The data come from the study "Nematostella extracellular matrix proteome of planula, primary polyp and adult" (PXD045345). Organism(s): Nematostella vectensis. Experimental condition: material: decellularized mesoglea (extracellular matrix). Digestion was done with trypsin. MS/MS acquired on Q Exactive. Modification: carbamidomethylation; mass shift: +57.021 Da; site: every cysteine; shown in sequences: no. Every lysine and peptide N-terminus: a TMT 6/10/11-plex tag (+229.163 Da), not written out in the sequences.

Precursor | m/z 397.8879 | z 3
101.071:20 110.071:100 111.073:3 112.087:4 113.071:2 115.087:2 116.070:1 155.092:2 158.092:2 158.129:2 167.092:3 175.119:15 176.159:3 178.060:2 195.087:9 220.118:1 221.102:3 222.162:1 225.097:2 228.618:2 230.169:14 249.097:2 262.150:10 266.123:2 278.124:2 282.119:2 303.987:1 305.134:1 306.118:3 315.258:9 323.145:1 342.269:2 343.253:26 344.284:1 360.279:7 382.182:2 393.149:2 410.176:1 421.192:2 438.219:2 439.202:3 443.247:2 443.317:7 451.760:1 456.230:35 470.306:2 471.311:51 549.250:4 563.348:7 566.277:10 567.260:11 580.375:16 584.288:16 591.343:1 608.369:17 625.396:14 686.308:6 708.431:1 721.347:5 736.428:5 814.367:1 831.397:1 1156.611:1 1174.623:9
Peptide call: IQHQGHSR (fairly confident, 95%); LQHQGHSR (doubtful, 5%)
Modifications: only the fixed ones; Molecular formula: C47[13C]4H83N18[15N]O14; Error: -4.4 ppm; Backbone bonds with an ion: 6 of 7; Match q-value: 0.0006; Residues the ladder does not order: G5-H6
Ions assigned (top candidate):
101.071  Imm-Q
110.071  Imm-H
111.073  Imm-H isotope
112.087  Imm-R-NH3
158.092  y1-NH3
167.092  internal GH-CO
175.119  y1
195.087  internal GH
225.097  internal HS
228.618  y4^2+
230.169  intact tag
262.150  y2
266.123  internal QH
282.119  internal GHS
315.258  a1
323.145  internal HQG
343.253  b1
382.182  y3-NH3
410.176  internal QGHS
438.219  y4-H2O
439.202  y4-NH3
443.317  a2
456.230  y4
471.311  b2
566.277  y5-H2O
567.260  y5-NH3
580.375  a3
584.288  y5
591.343  b3-NH3
608.369  b3
708.431  a4
721.347  y6
736.428  b4
831.397  y7-H2O